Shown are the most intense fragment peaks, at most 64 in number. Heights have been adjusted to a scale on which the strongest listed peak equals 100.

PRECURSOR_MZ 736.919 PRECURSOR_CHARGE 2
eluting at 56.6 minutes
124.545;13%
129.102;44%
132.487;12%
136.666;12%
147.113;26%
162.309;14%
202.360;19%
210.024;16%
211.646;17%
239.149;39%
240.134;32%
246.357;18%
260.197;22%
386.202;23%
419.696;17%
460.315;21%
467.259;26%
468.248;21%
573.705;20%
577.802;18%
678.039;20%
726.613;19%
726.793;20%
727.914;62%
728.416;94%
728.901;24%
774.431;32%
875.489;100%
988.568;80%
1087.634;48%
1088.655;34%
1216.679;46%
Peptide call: QKEVITAQDTVIK - secure
PTMs: none; Backbone bonds with an ion: 8 of 12; From protein: Structural maintenance of chromosomes protein 2 (SMC2, O95347); Species: Homo sapiens; Order not shown by the fragments: Q1-K2, A7-D9, T10-V11
Fragment ions: y1 +K 147.113 | y2 +I 260.197 | y4 +TV 460.315 | y7 +AQD 774.431 | y8 +T 875.489 | y9 +I 988.568 | y10 +V 1087.634 | y11 +E 1216.679 | b3 +QKE 386.202 | y1-H2O 129.102 | b2-H2O 239.149 | b2-NH3 240.134 | b4-H2O 467.259 | b4-NH3 468.248 | prec-H2O++ 727.914 | prec-NH3++ 728.416

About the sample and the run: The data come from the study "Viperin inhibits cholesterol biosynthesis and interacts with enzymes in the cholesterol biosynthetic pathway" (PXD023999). Source species: Homo sapiens. The sample: strain: HEK293T; material: cells; genotype: 3x-FLAG empty vector; treatment: anti-FLAG pull-down; extract: anti-FLAG immunoprecipitation. Enzymatic digestion was performed using trypsin. Note that the data were acquired on Orbitrap Fusion with HCD fragmentation.